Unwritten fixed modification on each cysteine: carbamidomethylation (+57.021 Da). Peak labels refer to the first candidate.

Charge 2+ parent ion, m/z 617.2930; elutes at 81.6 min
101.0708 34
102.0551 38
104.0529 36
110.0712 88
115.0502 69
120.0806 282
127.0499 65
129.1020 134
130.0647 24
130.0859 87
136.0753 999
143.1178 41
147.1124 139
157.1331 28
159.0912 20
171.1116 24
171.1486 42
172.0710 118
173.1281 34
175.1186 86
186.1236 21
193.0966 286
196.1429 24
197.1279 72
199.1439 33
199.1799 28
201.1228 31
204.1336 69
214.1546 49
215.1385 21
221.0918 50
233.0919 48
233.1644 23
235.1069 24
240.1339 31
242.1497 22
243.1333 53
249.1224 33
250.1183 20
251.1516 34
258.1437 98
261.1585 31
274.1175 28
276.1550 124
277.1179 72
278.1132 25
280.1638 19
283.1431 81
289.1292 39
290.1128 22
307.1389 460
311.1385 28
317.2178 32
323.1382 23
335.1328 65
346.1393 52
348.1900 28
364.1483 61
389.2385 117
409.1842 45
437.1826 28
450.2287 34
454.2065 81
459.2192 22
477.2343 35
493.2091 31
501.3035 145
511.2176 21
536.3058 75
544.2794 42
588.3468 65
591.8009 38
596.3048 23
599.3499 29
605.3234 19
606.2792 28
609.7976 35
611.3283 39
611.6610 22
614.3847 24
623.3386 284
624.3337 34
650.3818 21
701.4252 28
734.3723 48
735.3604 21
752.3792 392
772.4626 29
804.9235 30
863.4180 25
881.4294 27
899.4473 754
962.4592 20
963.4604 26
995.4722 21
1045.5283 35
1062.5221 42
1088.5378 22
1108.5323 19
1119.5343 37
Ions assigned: 147.11 [y1+ +K]; 276.16 [y2+ +E]; 389.24 [y3+ +L]; 536.31 [y4+ +F]; 623.34 [y5+ +S]; 752.38 [y6+ +E]; 899.45 [y7+ +F]; 450.23 [y7++]; 1119.53 [y9+ +GY]; 115.05 [b2+ +GG]; 172.07 [b3+ +G]; 335.13 [b4+ +Y]; 129.10 [y1-H2O+]; 130.09 [y1-NH3+]; 258.14 [y2-H2O+]; 605.32 [y5-H2O+]; 734.37 [y6-H2O+]; 735.36 [y6-NH3+]; 307.14 [a4+]; 193.10 [int(GY-CO)]; 215.14 [int(LE-CO)]; 221.09 [int(GY)]; 233.16 [int(FL-CO)]; 235.11 [int(SF)]; 243.13 [int(LE)]; 249.12 [int(FE-CO)]; 261.16 [int(FL)]; 277.12 [int(FE)]; 278.11 [int(GGY)]; 283.14 [int(YF-CO)]; 311.14 [int(YF)]; 346.14 [int(FES-H2O)]; 348.19 [int(SFL)]; 364.15 [int(FES)]; 477.23 [int(ESFL)]; 511.22 [int(FESF)]; 102.06 [E immonium]; 120.08 [F immonium]; 136.08 [Y immonium]
Likeliest peptide: GGGYFESFLEK
Probability correct: 0.99
Formula: C58H80N12O18
Calculated monoisotopic mass: 1232.5714 Da
Share of listed intensity explained: 70%
Measured neutral mass: 1232.571 Da

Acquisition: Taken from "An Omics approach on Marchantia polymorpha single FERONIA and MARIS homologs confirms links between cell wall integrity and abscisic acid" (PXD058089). This sample is of Marchantia polymorpha origin. Sample conditions: run type: fraction series; material: thallus with rhizoids; pooled conditions: Tak-1, Tak-2, Mpfer-1, Mpmri-1; extract: strong cation exchange fractionation; fraction: SCX fraction 8. Peptides were produced with trypsin as the protease. MS instrument: Q Exactive Plus | fragmentation: HCD.